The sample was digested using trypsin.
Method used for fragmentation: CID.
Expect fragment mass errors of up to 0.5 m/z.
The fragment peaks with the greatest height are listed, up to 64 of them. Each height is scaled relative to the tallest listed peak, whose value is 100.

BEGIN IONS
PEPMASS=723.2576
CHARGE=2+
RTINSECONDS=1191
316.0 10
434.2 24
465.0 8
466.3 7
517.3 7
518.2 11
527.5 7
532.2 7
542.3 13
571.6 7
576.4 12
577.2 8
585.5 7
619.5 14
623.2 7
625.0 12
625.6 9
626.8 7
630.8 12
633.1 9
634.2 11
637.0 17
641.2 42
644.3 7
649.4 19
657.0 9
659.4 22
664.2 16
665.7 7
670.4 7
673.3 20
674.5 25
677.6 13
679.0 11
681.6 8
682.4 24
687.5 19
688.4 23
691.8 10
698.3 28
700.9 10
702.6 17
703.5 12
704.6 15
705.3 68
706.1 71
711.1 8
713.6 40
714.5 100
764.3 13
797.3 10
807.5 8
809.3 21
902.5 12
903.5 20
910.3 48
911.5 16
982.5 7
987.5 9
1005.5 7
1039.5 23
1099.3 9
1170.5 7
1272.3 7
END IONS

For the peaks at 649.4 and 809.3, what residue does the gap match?
Difference 159.9, in line with cysteine (C) with carbamidomethylation (residue mass 160.0).

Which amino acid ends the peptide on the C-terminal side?
R = arginine.

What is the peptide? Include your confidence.
- DC[+57.0215]METC[+57.0215]SQSGDR: 99%

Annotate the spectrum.
  434.2 y4
  518.2 b4-H2O
  649.4 y6
  665.7 y11++
  714.5 parent-H2O++
  797.3 b6
  809.3 y7
  910.3 y8
  911.5 y8 13C
  1039.5 y9
  1099.3 b9
  1170.5 y10

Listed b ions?
b6 and b9.

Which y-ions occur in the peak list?
y4, y6, y7, y8, y9, y10 and y11.